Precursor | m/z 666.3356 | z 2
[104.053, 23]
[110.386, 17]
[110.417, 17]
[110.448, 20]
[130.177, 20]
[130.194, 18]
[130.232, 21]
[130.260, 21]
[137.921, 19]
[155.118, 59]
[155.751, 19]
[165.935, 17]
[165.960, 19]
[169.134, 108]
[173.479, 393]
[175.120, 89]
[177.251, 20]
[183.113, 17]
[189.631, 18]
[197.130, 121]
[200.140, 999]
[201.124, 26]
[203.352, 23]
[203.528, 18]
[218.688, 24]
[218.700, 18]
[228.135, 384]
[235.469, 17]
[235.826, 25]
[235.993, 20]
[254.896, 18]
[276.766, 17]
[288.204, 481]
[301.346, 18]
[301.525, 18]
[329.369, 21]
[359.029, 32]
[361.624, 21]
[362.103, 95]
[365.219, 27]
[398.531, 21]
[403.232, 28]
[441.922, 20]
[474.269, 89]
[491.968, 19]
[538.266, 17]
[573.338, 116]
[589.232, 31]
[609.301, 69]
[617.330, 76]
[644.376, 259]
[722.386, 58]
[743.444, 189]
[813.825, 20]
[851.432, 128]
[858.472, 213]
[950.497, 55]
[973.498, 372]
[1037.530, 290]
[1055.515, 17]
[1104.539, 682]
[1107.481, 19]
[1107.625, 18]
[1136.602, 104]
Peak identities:
mz,ion
104.053,imm(M)
175.120,y1
200.140,a2
228.135,b2
288.204,y2
362.103,internal-MDD
403.232,y3
474.269,y4
573.338,y5
589.232,b5
644.376,y6
743.444,y7
858.472,y8
973.498,y9
1104.539,y10
Best match: [+57.0215]-GLMDDVAVADIR [likely]

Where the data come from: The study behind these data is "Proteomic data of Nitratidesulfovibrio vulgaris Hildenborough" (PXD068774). The specimen is from Nitratidesulfovibrio vulgaris str. Hildenborough. The sample: strain: Hildenborough DSM 644; material: whole cell pellet; treatment: no sulfamethoxazole; dose: 0 µM; medium: hydrogen, acetate, sulfate; time: day 31, late stationary phase; extract: tryptic digest of crude extract. Digestion protease: trypsin. Instrument: Orbitrap Fusion, HCD.